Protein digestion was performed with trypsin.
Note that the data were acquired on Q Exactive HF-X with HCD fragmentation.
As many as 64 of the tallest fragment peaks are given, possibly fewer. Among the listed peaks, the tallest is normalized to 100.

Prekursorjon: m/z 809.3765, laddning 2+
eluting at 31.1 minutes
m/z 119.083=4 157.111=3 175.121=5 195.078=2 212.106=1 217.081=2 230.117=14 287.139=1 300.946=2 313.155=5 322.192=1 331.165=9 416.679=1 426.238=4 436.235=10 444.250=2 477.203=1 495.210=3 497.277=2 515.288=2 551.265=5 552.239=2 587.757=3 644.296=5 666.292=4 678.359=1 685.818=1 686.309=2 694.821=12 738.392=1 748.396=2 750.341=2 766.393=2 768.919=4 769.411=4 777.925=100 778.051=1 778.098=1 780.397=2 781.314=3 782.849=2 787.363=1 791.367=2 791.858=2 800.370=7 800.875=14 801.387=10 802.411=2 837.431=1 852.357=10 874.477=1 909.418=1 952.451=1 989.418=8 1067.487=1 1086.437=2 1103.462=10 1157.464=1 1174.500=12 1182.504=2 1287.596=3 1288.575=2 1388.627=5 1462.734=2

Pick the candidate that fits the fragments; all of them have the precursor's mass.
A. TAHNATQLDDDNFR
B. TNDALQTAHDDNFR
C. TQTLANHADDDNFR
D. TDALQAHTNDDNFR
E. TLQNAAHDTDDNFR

TQTLANHADDDNFR, listed as C. Matching b and y ions: 10 for A, 11 for B, 25 for C, 9 for D and 8 for E.

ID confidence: almost certain
Fragment ions: 175.121 is y(1), 322.192 is y(2), 436.235 is y(3), 551.265 is y(4), 666.292 is y(5), 781.314 is y(6), 852.357 is y(7), 989.418 is y(8), 495.210 is y(8)^2+, 1103.462 is y(9), 552.239 is y(9)^2+, 1174.500 is y(10), 587.757 is y(10)^2+, 1287.596 is y(11), 644.296 is y(11)^2+, 1388.627 is y(12), 694.821 is y(12)^2+, 230.117 is b(2), 331.165 is b(3), 444.250 is b(4), 515.288 is b(5), 766.393 is b(7), 837.431 is b(8), 952.451 is b(9), 1067.487 is b(10), 157.111 is y(1)-18, 1086.437 is y(9)-17, 1157.464 is y(10)-17, 685.818 is y(12)-18^2+, 686.309 is y(12)-17^2+, 750.341 is y(13)-17^2+, 212.106 is b(2)-18, 313.155 is b(3)-18, 426.238 is b(4)-18, 497.277 is b(5)-18, 800.370 is p-18^2+